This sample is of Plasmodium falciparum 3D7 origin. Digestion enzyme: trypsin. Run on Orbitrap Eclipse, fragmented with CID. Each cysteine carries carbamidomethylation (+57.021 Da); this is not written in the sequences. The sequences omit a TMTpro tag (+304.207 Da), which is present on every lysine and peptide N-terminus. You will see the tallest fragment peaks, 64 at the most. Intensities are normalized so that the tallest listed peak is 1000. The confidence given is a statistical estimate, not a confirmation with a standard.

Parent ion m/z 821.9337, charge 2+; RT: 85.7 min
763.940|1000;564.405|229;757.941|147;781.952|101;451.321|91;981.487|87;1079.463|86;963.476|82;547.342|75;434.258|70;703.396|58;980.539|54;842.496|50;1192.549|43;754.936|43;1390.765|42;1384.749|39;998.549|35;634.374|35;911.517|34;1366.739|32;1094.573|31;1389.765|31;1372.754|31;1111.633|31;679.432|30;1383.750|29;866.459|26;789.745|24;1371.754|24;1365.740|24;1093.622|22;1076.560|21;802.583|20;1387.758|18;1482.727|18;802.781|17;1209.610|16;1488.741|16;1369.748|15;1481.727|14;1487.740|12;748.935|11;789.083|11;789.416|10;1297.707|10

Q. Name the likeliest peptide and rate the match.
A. ELSS(+79.97)YDIK (98%)

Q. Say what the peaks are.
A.
434.26 → b1+
451.32 → y1+
547.34 → b2+
564.41 → y2+
634.37 → b3+
679.43 → y3+
703.40 → b4-H3PO4+
842.50 → y4+
866.46 → b5-H3PO4+
911.52 → y5-H3PO4+
981.49 → b6-H3PO4+
998.55 → y6-H3PO4+
1079.46 → b6+
1094.57 → b7-H3PO4+
1111.63 → y7-H3PO4+
1192.55 → b7+
1209.61 → y7+